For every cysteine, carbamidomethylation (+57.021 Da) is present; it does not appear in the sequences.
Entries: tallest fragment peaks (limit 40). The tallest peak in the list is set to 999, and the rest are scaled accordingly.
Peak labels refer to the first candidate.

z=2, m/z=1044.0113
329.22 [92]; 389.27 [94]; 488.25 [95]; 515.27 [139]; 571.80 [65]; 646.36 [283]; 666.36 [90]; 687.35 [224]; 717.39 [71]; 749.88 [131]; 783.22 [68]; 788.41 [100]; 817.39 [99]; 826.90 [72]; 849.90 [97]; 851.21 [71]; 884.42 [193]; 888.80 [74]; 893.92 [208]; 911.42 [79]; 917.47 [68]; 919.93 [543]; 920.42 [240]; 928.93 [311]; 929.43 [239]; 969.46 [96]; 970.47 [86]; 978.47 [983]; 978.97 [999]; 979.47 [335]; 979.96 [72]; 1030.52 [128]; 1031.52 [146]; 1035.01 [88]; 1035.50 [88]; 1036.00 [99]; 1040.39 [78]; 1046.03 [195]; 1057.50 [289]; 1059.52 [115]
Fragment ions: b20++ at 978.97 | b19++ at 928.93 | b10 at 1057.50 | y7 at 646.36 | b7 at 687.35 | b15++ at 749.88 | y11 at 1030.52 | y9 at 788.41 | b17++ at 849.90 | b5 at 488.25 | y4 at 389.27 | prec-H2O++ at 1035.01 | b10-NH3 at 1040.39 | y8 at 717.39
Interpretation: ASEAEKAEQINQAAGEASAVL
Chance of being right: 98%
PTMs: none
Formula: C86H143N25O35
Monoisotopic mass: 2086.0178 Da
Intensity explained: 40%
Cleavages seen: 10 of 20
From protein: Stomatin-like protein 2, mitochondrial (STOML2, Q9UJZ1)
Residues: 228-248
Precursor neutral mass: 2086.008 Da
Residues whose order the peaks leave open: A1-E5, K6-A7, E8-I10, N11-Q12, E16-A17, S18-A19

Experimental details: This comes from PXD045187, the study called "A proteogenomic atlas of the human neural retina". The sample analysed here came from Homo sapiens. Recorded for this sample: material: neural retina; clinical group: healthy (no visual impairment). Enzyme: chymotrypsin. Acquired on timsTOF Pro 2. Expect fragment mass errors of up to 0.5 m/z.